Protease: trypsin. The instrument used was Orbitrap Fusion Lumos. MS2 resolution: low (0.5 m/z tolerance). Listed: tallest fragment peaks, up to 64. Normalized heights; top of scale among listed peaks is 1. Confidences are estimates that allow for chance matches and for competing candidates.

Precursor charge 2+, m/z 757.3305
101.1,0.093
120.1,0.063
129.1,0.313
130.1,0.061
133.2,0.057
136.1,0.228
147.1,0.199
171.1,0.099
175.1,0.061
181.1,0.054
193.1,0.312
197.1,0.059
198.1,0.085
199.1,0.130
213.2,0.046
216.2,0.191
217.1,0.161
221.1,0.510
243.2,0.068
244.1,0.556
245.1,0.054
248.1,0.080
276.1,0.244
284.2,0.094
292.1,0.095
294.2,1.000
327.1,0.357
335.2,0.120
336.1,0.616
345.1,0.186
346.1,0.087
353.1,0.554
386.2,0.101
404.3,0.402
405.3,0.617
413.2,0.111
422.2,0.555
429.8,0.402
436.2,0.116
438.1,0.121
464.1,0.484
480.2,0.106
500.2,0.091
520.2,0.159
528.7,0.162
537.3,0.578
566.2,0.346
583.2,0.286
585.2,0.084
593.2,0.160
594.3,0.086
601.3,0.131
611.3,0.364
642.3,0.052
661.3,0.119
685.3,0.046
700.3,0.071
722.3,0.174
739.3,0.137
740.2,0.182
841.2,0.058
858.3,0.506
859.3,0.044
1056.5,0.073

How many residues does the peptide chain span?
13 residues in total.

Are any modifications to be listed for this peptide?
Yes. To be listed: carbamidomethylation on C9 and carbamidomethylation on C12.

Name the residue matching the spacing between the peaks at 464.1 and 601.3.
The match is histidine (H): gap 137.2, residue mass 137.1.

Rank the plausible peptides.
GASELPTPC(+57.02)HEC(+57.02)R (99%)

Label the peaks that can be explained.
101.1 = a2; 129.1 = b2; 175.1 = y1; 198.1 = b3-H2O; 216.2 = b3; 327.1 = b4-H2O; 335.2 = y2; 345.1 = b4; 429.8 = y6²⁺; 464.1 = y3; 480.2 = y7²⁺; 528.7 = y8²⁺; 537.3 = b6-H2O; 583.2 = y4-H2O; 585.2 = y9²⁺; 601.3 = y4; 841.2 = y6-NH3; 858.3 = y6; 859.3 = y6 M+1; 1056.5 = y8

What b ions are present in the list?
b2, b3 and b4.